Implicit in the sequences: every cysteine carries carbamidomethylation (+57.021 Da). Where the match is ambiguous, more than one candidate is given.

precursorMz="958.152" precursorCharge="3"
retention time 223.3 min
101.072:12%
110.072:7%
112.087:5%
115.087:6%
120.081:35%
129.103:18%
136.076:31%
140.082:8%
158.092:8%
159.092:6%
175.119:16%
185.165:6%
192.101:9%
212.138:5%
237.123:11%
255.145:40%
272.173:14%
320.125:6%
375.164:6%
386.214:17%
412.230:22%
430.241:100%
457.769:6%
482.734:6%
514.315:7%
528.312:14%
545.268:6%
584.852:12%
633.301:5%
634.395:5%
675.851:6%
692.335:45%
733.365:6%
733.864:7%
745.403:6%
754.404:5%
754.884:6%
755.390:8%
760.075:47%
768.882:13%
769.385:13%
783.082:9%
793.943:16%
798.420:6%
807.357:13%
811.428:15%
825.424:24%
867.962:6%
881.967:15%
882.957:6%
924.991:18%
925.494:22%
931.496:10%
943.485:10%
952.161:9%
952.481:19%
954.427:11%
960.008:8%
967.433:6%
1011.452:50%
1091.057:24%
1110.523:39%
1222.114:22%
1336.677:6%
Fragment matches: 175.119 (y1 +R) | 272.173 (y2 +P) | 430.241 (y4 +GT) | 545.268 (y5 +D) | 692.335 (y6 +F) | 807.357 (y7 +D) | 954.427 (y8 +F) | 1011.452 (y9 +G) | 1110.523 (y10 +V) | 1336.677 (y12 +LI) | 482.734 (b8^2+) | 633.301 (b11^2+ +PFG) | 733.365 (b13^2+ +IS) | 768.882 (b14^2+ +A) | 825.424 (b15^2+ +L) | 881.967 (b16^2+ +I) | 931.496 (b17^2+ +V) | 960.008 (b18^2+ +G) | 1091.057 (b20^2+ +FD) | 1222.114 (b22^2+ +FD) | 158.092 (y1-NH3) | 255.145 (y2-NH3) | 412.230 (y4-H2O) | 375.164 (b3-H2O) | 237.123 (a2) | 952.481 (precursor-NH3^3+) | 320.125 (int GFD) | 101.072 (imm Q) | 112.087 (imm R-NH3) | 120.081 (imm F) | 136.076 (imm Y) | 733.864 (b13^2+ isotope) | 769.385 (b14^2+ isotope)
Best candidate: YTQSN(deam)GRRPFGISALIVGFDFDGTPR - 95%
Calculated monoisotopic mass: 2871.4304 Da | Explained intensity: 66%

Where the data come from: Taxon: Homo sapiens. Sample conditions: material: peripheral blood mononuclear cells; treatment: inflammatory stimulation; extract: cytoplasmic protein fraction; method: Q Exactive, shotgun LC-MS/MS. Enzyme: trypsin. MS/MS fragmentation: HCD.